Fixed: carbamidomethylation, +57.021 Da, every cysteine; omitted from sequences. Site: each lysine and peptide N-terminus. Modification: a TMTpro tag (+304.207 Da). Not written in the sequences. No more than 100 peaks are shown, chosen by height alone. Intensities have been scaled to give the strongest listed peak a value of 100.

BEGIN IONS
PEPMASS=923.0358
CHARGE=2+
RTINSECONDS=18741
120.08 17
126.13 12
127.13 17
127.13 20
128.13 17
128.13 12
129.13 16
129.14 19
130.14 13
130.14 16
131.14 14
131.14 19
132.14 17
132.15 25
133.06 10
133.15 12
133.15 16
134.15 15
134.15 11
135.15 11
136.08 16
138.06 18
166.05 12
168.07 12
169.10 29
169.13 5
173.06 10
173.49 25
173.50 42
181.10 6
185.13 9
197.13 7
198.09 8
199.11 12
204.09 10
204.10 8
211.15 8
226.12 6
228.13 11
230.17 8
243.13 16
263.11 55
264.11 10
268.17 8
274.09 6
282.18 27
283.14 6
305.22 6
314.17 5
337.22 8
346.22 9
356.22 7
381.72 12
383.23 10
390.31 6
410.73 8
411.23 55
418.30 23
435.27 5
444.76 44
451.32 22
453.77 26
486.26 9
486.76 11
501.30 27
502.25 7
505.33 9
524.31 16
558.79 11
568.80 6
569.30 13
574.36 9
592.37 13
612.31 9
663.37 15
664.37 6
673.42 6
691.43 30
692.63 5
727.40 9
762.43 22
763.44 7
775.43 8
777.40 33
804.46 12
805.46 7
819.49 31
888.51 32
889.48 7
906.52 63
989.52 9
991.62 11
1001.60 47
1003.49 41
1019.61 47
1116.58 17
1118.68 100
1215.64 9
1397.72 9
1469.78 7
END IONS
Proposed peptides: {"ISSVQSIVPALEIAN": "99%"}
Precursor mass error: -0.5 ppm; Share of listed intensity explained: 51%; Protein: 60 kDa heat shock protein, mitochondrial (Hspd1, P63038); Organism: Mus musculus; Specificity: one end was not made by the enzyme
Peak labels: 1118.68 [b8] | 906.52 [b6] | 411.23 [internal PALE] | 1019.61 [b7] | 1001.60 [b7-H2O] | 888.51 [b6-H2O] | 819.49 [b5] | 691.43 [b4] | 282.18 [internal PAL] | 132.15 [reporter] | 418.30 [b1] | 127.13 [reporter] | 131.14 [reporter] | 129.14 [reporter] | 127.13 [reporter] | 128.13 [reporter] | 132.14 [reporter] | 524.31 [internal PALEI] | 130.14 [reporter] | 133.15 [reporter] | 129.13 [reporter] | 134.15 [reporter] | 131.14 [reporter] | 592.37 [b3] | 130.14 [reporter] | 128.13 [reporter] | 126.13 [reporter] | 133.15 [reporter] | 135.15 [reporter] | 991.62 [a7] | 134.15 [reporter] | 727.40 [y7] | 574.36 [b3-H2O] | 505.33 [b2] | 204.10 [y2] | 268.17 [internal VPA] | 356.22 [internal LEI] | 305.22 [whole tag] | 390.31 [a1] | 673.42 [b4-H2O] | 314.17 [internal ALE]

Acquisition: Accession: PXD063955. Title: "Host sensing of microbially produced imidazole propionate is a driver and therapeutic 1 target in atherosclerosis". Organism(s): Mus musculus. Proteins were subjected to digestion with trypsin. Fragment spectra were generated by HCD and measured on Orbitrap Fusion.